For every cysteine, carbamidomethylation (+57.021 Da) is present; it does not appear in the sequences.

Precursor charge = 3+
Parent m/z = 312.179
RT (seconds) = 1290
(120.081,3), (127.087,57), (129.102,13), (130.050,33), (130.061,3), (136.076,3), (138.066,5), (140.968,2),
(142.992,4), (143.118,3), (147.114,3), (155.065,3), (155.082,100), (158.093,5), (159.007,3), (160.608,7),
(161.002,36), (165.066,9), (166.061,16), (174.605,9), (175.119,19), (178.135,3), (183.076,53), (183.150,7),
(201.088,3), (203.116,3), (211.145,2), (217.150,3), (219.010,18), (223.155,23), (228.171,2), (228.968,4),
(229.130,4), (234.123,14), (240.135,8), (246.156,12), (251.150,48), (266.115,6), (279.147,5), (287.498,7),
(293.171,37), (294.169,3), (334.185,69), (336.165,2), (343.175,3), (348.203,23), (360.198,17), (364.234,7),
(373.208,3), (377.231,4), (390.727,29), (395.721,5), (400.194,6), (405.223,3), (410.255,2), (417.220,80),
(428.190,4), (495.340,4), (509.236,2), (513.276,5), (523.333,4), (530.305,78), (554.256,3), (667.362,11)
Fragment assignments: 175.119 y1 +R; 246.156 y2 +A; 360.198 y3 +N; 417.220 y4 +G; 530.305 y5 +L; 667.362 y6 +H; 334.185 y6^2+; 390.727 y7^2+ +L; 293.171 y8^3+ +P; 155.082 b2 +GP; 405.223 b4 +LH; 203.116 b4^2+; 158.093 y1-NH3; 229.130 y2-NH3; 343.175 y3-NH3; 400.194 y4-NH3; 513.276 y5-NH3; 127.087 a2; 377.231 a4; 183.150 internal PL-CO; 211.145 internal PL; 223.155 internal LH-CO; 251.150 internal LH; 348.203 internal PLH; 364.234 internal LHL
Peptide: GPLHLGNAR
Estimated confidence: secure, 99%
Elemental formula: C40H67N15O11
Share of listed intensity explained: 67%
Backbone bonds with an ion: 8 of 8
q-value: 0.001

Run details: Recorded for this sample: organism: Metallosphaera javensis; material: whole cells; treatment: none (host monoculture). The peptides result from digestion with trypsin. The measurements used Orbitrap Exploris 480 as the mass spectrometer and HCD for fragmentation.